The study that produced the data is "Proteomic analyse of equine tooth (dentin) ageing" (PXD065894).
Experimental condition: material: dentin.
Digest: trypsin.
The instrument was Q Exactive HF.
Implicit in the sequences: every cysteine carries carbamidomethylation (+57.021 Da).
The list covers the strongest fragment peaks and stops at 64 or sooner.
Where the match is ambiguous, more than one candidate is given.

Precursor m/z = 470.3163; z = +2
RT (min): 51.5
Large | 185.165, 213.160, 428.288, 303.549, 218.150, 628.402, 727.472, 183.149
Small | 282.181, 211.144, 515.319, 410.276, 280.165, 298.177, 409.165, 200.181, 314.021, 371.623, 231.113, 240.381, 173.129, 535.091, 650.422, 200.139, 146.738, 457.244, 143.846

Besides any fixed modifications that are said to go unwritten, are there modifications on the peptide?
No.

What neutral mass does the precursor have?
From (m/z − 1.00728) × 2 we get 938.618 Da.

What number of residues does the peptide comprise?
9 residues.

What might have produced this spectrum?
VLVLSPLAK
Est. probability: 0.99

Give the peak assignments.
* 183.149 = internal-PL-CO
* 185.165 = a2
* 200.139 = y2-H2O
* 211.144 = internal-PL
* 213.160 = b2
* 218.150 = y2
* 280.165 = internal-LSP-H2O
* 282.181 = internal-PLA
* 298.177 = internal-LSP
* 410.276 = y4-H2O
* 428.288 = y4
* 515.319 = y5
* 628.402 = y6
* 727.472 = y7

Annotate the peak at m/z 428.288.
At m/z 428.288 the ion is y4, which denotes the last 4 residues (PLAK), charge 1+.

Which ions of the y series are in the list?
y2, y4, y5, y6 and y7.